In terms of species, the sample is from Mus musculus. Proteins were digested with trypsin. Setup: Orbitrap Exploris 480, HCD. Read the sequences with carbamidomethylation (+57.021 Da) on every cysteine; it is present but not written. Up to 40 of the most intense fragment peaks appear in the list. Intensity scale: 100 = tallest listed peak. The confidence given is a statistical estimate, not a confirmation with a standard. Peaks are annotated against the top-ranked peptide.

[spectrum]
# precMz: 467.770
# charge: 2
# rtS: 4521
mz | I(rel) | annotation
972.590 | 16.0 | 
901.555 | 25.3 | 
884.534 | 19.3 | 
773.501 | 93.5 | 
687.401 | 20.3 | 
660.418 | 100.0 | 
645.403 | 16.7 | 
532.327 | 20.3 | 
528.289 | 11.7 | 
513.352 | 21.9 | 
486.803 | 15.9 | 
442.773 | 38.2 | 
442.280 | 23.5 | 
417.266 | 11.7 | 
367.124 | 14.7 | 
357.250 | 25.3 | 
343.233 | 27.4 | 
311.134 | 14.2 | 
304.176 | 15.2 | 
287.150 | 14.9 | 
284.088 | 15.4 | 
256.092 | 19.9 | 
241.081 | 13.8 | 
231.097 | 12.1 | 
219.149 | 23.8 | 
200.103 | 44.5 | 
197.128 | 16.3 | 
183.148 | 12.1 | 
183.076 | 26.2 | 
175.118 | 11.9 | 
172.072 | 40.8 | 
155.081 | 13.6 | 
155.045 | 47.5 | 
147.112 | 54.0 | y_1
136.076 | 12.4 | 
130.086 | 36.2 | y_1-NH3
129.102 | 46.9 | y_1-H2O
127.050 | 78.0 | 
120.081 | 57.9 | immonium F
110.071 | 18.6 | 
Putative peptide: LAIQFTNK
Confidence: uncertain, 60%
Competing matches: n/a
Observed mass: 933.525 Da
Likely also present: GNEEAQIFRPLK (3+), giving b_2 172.072, y_3 357.250, y_4 513.352, y_5 660.418, y_6 773.501